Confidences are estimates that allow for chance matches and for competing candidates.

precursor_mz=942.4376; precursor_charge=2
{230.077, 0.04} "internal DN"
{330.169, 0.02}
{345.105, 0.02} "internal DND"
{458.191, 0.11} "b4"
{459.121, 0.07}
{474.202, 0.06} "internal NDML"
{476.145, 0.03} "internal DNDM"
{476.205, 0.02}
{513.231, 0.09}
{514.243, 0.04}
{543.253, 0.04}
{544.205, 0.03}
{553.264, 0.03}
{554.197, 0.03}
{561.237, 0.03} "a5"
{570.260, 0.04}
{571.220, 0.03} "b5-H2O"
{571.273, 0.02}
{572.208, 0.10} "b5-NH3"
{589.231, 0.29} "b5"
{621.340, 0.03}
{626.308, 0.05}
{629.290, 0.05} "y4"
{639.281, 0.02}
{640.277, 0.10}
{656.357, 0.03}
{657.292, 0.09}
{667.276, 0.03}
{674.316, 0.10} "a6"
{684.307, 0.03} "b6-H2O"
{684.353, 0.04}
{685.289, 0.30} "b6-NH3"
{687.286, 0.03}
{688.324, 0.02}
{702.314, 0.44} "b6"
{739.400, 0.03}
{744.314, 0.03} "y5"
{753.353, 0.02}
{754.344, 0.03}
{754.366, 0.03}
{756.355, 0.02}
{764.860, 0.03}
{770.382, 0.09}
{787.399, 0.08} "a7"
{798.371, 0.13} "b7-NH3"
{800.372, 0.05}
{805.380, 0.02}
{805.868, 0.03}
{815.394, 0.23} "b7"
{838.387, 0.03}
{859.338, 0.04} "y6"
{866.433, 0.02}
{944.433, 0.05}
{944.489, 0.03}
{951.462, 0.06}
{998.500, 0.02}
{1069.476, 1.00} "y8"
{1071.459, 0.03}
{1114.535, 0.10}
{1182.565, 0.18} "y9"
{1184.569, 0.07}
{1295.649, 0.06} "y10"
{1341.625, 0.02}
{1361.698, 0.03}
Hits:
#1 LDNDMLIPLDDFC(cam)FR: 0.99
Modified residues: carbamidomethylation on C13 | Monoisotopic mass: 1882.8594 Da | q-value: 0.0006

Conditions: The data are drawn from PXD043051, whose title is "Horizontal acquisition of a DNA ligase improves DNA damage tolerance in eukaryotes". The sample material stems from Adineta vaga. Sample details: material: whole animal soluble protein extract. The enzyme used for digestion was trypsin. The mass spectrometer used for acquisition was timsTOF Pro.